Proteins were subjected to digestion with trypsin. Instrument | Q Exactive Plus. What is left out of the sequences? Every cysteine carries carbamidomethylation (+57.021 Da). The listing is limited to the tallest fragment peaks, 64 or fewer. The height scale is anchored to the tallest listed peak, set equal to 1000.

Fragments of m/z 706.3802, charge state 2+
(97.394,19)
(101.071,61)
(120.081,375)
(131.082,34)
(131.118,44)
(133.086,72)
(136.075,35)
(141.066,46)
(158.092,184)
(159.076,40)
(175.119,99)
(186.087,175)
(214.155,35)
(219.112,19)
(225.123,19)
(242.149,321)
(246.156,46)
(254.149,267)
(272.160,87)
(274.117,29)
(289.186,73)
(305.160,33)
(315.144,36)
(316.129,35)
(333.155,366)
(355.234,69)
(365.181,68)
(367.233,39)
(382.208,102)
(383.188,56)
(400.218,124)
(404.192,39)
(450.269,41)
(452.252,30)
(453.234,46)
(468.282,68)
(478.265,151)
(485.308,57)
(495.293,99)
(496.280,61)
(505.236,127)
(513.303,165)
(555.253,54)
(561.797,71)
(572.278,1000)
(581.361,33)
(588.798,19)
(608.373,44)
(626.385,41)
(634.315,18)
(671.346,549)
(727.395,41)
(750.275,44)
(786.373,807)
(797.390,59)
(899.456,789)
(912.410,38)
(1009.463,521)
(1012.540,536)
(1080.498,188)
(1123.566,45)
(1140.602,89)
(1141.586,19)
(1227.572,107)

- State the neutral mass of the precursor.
  1410.746 Da, calculated as (m/z − 1.00728) × 2.

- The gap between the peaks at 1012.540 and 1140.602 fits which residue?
  Difference 128.062, in line with glutamine (Q) (residue mass 128.059).

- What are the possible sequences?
  GTLQLIDVPGNER
How sure: secure

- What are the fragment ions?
  101.07 = immonium Q, 131.08 = a2, 141.07 = b2-H2O, 158.09 = y1-NH3, 159.08 = b2, 175.12 = y1, 214.16 = LQ-CO internal, 242.15 = LQ internal, 254.15 = b3-H2O, 272.16 = b3, 355.23 = LQL internal, 382.21 = b4-H2O, 383.19 = b4-NH3, 400.22 = b4, 485.31 = a5, 495.29 = b5-H2O, 496.28 = b5-NH3, 513.30 = b5, 555.25 = y5-NH3, 561.80 = y10-H2O²⁺, 572.28 = y5, 608.37 = b6-H2O, 626.39 = b6, 671.35 = y6, 786.37 = y7, 899.46 = y8, 1012.54 = y9, 1123.57 = y10-NH3, 1140.60 = y10